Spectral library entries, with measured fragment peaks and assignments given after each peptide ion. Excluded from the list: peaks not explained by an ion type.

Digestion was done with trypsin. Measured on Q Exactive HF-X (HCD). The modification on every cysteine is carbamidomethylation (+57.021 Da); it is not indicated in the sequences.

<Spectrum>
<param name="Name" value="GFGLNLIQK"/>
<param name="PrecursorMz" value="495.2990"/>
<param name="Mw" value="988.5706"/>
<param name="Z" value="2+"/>
<m_z>120.083 129.104 130.088 147.115 177.105 205.100 228.137 242.153 257.164 258.148 262.122 275.175 285.160 341.223 370.250 388.261 398.245 486.296 501.346 615.391 728.477 785.498</m_z>
<h>0.63 0.08 0.08 0.13 1.00 0.20 0.06 0.03 0.09 0.13 0.17 0.14 0.10 0.06 0.06 0.10 0.16 0.03 0.06 0.19 0.06 0.46</h>
<ann>"imm(F)" "y1-H2O+" "y1-NH3+" "y1+" "a2+" "b2+" "int(LN)" "int(IQ)" "y2-H2O+" "y2-NH3+" "b3+" "y2+" "int(GLN)" "int(LNL)" "y3-H2O+" "y3+" "int(GLNL)" "prec-H2O++" "y4+" "y5+" "y6+" "y7+"</ann>
</Spectrum>
ID confidence: almost certain, 99%

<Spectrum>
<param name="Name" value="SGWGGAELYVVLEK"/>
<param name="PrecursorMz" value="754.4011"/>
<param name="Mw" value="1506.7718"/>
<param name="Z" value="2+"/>
<m_z>129.104 130.088 147.115 159.094 185.167 213.163 244.113 258.150 276.161 331.144 388.166 389.245 488.315 587.387 750.452 863.535 992.581 1063.617 1120.641 1177.663</m_z>
<h>0.06 0.04 0.10 1.00 0.06 0.05 0.09 0.05 0.07 0.10 0.13 0.14 0.16 0.09 0.11 0.11 0.10 0.05 0.15 0.34</h>
<ann>"y1-H2O+" "y1-NH3+" "y1+" "imm(W)" "int(VL-CO)" "int(VL)" "int(GW)" "y2-H2O+" "y2+" "b3+" "b4+" "y3+" "y4+" "y5+" "y6+" "y7+" "y8+" "y9+" "y10+" "y11+"</ann>
</Spectrum>
ID confidence: almost certain, 99%

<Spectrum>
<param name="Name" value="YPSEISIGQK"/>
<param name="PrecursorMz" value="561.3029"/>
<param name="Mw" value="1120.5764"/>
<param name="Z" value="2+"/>
<m_z>102.057 129.104 130.088 136.078 147.115 233.131 261.127 332.199 479.771 532.318 645.404 774.447 861.480 958.535</m_z>
<h>0.18 0.41 0.14 1.00 0.35 0.24 0.18 0.21 0.85 0.25 0.20 0.16 0.65 0.23</h>
<ann>"imm(E)" "y1-H2O+" "y1-NH3+" "imm(Y)" "y1+" "a2+" "b2+" "y3+" "y9++" "y5+" "y6+" "y7+" "y8+" "y9+"</ann>
</Spectrum>
ID confidence: almost certain, 99%

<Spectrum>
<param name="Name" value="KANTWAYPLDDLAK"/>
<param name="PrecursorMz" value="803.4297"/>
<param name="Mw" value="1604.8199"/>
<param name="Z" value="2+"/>
<m_z>129.104 130.088 136.078 147.115 200.142 216.101 218.153 326.175 331.238 441.204 446.270 672.358 730.368 730.874 771.439 794.417 794.923 835.422 934.505 1005.538 1191.626 1275.613 1459.733</m_z>
<h>0.97 0.30 0.24 0.60 0.30 0.20 0.41 0.20 0.24 0.28 0.22 0.21 0.27 0.30 1.00 0.25 0.32 0.43 0.43 0.56 0.29 0.22 0.30</h>
<ann>"y1-H2O+" "y1-NH3+" "imm(Y)" "y1+" "b2+" "int(NT)" "y2+" "int(PLD)" "y3+" "int(PLDD)" "y4+" "b6+" "b13++" "y13-NH3++" "y7+" "prec-H2O++" "prec-NH3++" "b7+" "y8+" "y9+" "y10+" "b11+" "b13+"</ann>
</Spectrum>
ID confidence: almost certain, 99%

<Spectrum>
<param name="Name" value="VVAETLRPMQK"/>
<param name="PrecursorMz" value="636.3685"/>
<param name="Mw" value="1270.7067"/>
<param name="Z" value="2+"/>
<m_z>129.104 130.089 147.115 171.152 187.147 199.147 215.142 270.185 503.270 537.300 586.834 659.376 769.466 772.464 873.510 1002.555 1056.568 1073.592</m_z>
<h>0.40 0.12 0.25 1.00 0.26 0.59 0.11 0.17 0.16 0.39 0.22 0.10 0.14 0.10 0.24 0.20 0.09 0.85</h>
<ann>"y1-H2O+" "y1-NH3+" "y1+" "a2+" "int(TL-CO)" "b2+" "int(TL)" "b3+" "y4+" "y9++" "y10++" "y5+" "b7+" "y6+" "y7+" "y8+" "y9-NH3+" "y9+"</ann>
</Spectrum>
ID confidence: almost certain, 99%